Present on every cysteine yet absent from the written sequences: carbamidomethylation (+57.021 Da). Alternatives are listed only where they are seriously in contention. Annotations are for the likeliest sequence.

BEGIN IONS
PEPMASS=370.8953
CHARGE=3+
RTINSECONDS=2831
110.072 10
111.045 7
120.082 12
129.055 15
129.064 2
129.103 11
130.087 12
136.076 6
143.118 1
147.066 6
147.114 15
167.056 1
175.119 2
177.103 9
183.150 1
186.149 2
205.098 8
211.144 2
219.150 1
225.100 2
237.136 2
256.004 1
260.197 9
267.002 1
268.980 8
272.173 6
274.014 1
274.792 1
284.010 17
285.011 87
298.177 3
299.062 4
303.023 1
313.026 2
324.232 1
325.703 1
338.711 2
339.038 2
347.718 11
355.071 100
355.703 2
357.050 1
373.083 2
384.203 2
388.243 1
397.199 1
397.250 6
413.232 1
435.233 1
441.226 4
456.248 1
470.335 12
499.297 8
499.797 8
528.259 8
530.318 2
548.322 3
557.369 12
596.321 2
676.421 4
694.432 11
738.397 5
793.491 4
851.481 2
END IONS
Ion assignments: {"147.114": "y1 +K", "260.197": "y2 +L", "470.335": "y4 +PL", "557.369": "y5 +S", "694.432": "y6 +H", "347.718": "y6^2+", "793.491": "y7 +V", "397.250": "y7^2+", "499.297": "y9^2+ +GF", "738.397": "b7", "851.481": "b8 +L", "129.103": "y1-H2O", "130.087": "y1-NH3", "676.421": "y6-H2O", "338.711": "y6-H2O^2+", "388.243": "y7-H2O^2+", "143.118": "a2", "298.177": "int. SPL", "384.203": "int. FVH", "435.233": "int. HSPL", "441.226": "int. GFVH", "110.072": "H immonium", "120.082": "F immonium", "499.797": "y9^2+ 13C"}
Best hit: LGFVHSPLLK
Certainty: high, 99%
Elemental formula: C54H87N13O12 | Cleavages seen: 8 of 9 | Species: Homo sapiens | Neutral mass: 1109.664 Da

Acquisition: Source organism: Homo sapiens. The experiment used HCD for fragmentation.